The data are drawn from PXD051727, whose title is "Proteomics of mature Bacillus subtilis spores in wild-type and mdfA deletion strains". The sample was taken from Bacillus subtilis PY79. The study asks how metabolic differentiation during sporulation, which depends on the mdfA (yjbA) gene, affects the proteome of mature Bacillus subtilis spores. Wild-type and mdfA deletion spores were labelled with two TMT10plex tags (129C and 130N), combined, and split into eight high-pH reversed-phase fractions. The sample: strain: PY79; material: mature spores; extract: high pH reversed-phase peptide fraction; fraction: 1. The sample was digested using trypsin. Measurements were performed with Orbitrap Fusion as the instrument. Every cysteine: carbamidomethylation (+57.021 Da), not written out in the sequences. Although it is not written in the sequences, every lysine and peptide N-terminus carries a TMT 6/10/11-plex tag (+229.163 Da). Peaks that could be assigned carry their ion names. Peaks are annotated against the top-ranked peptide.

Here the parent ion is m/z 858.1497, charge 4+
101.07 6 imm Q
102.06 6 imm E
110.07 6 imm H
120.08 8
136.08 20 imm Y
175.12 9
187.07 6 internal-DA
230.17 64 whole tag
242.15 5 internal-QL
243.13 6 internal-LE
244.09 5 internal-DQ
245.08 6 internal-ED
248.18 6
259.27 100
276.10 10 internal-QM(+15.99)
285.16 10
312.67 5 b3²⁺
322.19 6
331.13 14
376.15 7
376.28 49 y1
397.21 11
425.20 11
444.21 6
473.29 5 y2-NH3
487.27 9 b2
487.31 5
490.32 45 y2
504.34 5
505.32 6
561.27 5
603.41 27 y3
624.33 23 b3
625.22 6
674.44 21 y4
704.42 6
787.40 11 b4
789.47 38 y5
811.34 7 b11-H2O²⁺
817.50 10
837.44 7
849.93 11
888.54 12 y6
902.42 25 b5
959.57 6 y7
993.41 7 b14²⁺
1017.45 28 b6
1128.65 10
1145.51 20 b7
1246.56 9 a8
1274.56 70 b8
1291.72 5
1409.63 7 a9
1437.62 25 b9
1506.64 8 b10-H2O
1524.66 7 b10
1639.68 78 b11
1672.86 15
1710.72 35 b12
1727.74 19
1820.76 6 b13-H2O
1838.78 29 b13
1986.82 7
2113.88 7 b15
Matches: {"QEHYN(+0.98)DQEYSDAQM(+15.99)QLEDAVN(+0.98)ALNK": "99%"}
Error: -0.7 ppm | Share of listed intensity explained: 71% | Backbone bonds with an ion: 21 of 24 | From protein: Uncharacterized protein YtzC (ytzC, O32073) | Residues: 31-55 | Neutral mass: 3428.570 Da | Order taken from the database: Q1-E2, L16-D18